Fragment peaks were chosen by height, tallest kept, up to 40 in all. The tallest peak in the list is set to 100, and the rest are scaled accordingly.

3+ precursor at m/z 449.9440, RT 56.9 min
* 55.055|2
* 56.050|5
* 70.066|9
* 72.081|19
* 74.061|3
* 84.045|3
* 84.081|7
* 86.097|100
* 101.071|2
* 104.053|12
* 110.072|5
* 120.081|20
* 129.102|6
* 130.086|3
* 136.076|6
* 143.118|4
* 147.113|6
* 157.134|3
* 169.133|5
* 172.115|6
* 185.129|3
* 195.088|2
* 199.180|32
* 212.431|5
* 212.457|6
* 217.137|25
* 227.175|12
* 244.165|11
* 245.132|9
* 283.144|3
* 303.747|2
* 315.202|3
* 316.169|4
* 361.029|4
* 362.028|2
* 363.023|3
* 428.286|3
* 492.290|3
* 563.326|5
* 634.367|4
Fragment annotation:
86.097 imm. L/I
199.180 a(2)
217.137 internal-LM-CO
104.053 imm. M
227.175 b(2)
244.165 y(2)
245.132 internal-LM
70.066 imm. P
84.081 imm. K-NH3
129.102 y(1)-H2O
147.113 y(1)
110.072 imm. H
316.169 internal-MLA
157.134 internal-LA-CO
185.129 internal-LA
315.202 y(3)
130.086 y(1)-NH3
428.286 y(4)
74.061 y(1)^2+
195.088 internal-GH
Peptide: LLMLAAGHILAPK (good)
Elemental formula: C63H110N16O14S | Precursor error: -0.5 ppm | Matched intensity: 70% | Cleavages seen: 5 of 12 | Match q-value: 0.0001 | Protein match: DNA-directed RNA polymerase subunit beta' (rpoC, A0A3F3H2A3) | Taxon: Fructobacillus tropaeoli | Residues whose order the peaks leave open: M3-I9

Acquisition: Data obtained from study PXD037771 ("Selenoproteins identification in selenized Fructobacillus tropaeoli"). Sample species: Fructobacillus tropaeoli. Experimental condition: strain: CRL 2034; material: cell-free extract; medium: MRSf; time: 24 h growth; extract: size-exclusion chromatography selenium peak fraction, trypsin digest. The peptides come from proteins digested with trypsin. Acquisition details: instrument Q Exactive HF, fragmentation HCD.